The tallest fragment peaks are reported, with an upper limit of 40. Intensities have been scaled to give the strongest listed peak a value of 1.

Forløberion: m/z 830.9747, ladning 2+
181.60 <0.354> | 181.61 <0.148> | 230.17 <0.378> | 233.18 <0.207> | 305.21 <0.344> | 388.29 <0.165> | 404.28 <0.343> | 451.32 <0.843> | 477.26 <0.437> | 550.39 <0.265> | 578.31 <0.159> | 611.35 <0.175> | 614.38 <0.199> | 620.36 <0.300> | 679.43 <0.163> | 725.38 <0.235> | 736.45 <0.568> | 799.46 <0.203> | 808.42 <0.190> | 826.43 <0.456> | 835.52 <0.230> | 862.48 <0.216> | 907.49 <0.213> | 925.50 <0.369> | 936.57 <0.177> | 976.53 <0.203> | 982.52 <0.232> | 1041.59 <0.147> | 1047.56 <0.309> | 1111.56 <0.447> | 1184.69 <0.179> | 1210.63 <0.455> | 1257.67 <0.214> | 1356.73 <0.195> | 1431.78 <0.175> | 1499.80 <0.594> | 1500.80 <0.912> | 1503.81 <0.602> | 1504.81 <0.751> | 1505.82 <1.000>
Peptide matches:
  [TMTpro]-GDTFTVGEVK[TMTpro]: 0.99
Modifications: a TMTpro tag on the N-terminus and a TMTpro tag on K10
Chemical formula: C62[13C]14H123N13[15N]4O23
Calculated monoisotopic mass: 1659.9329 Da
Bonds covered: 8 of 9
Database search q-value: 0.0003
Protein's organism: Mus musculus
Precursor neutral mass: 1659.935 Da
Assignments: whole tag (305.21); y1 (451.32); b2 (477.26); y2 (550.39); b3 (578.31); y3 (679.43); b4 (725.38); y4 (736.45); b5-H2O (808.42); b5 (826.43); y5 (835.52); b6-H2O (907.49); b6 (925.50); y6 (936.57); b7 (982.52); b8 (1111.56); y8 (1184.69); b9 (1210.63)

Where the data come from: organism=Mus musculus. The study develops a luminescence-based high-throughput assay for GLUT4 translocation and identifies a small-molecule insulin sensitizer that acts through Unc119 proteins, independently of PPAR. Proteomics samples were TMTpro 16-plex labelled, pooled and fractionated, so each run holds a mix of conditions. The sample: multiplex: pooled TMTpro-16plex channels of mixed experimental conditions. The sample was digested using trypsin. MS2 spectra: HCD, acquired on Orbitrap Eclipse.